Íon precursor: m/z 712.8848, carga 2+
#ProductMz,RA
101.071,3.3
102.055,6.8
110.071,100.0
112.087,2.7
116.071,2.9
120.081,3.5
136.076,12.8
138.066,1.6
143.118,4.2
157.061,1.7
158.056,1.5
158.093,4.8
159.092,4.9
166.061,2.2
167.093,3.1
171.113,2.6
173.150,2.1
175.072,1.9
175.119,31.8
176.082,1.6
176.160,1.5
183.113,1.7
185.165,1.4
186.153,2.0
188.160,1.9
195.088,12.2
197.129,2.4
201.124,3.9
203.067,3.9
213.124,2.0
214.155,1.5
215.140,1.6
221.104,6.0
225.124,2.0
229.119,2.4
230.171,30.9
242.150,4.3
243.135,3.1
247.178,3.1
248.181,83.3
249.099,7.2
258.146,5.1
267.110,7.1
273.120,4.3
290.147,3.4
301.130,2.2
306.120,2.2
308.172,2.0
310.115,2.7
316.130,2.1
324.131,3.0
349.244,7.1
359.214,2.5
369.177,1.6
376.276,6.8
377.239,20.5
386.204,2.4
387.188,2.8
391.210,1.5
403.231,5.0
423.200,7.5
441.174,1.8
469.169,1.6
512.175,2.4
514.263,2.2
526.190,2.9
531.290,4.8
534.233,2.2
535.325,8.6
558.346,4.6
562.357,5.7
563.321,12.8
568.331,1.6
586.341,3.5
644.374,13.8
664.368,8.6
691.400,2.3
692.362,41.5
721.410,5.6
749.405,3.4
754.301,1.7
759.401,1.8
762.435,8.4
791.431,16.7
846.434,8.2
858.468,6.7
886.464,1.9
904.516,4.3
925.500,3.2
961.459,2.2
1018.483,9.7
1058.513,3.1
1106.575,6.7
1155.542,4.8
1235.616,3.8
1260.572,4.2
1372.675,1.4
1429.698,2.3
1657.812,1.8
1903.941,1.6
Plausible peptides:
1) SGLELYAEWK[+229.1629] - fairly confident
Modifications: a TMT 6/10/11-plex tag on K10
Molecular formula: C64[13C]4H102N13[15N]O19
Precursor mass error: +0.0 ppm
Bond coverage: 7 of 9
Source protein: DNA-directed RNA polymerase II subunit RPB1 (POLR2A, P24928)
Protein positions: 194-203
Taxon: Homo sapiens
Order not shown by the fragments: S1-L3
Annotated peaks: 102.055 Imm-E | 136.076 Imm-Y | 159.092 Imm-W | 230.171 tag ion | 258.146 b3 | 369.177 b4-H2O | 376.276 y1 | 387.188 b4 | 562.357 y2 | 691.400 y3 | 762.435 y4 | 925.500 y5

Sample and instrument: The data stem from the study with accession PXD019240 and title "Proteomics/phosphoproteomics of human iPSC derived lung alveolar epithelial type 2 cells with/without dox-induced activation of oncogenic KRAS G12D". The sample comes from Homo sapiens. Recorded for this sample: strain: iPSC line with NKX2-1 GFP and SFTPC tdTomato reporters; material: iPSC-derived alveolar epithelial type 2 cells; genotype: doxycycline-inducible KRAS G12D in AAVS1; extract: whole proteome; tmt mix: doxycycline vs vehicle. For digestion, trypsin was used. Measured on Q Exactive HF-X. Processing: isotope clusters collapsed and converted to charge 1; other peaks left as measured.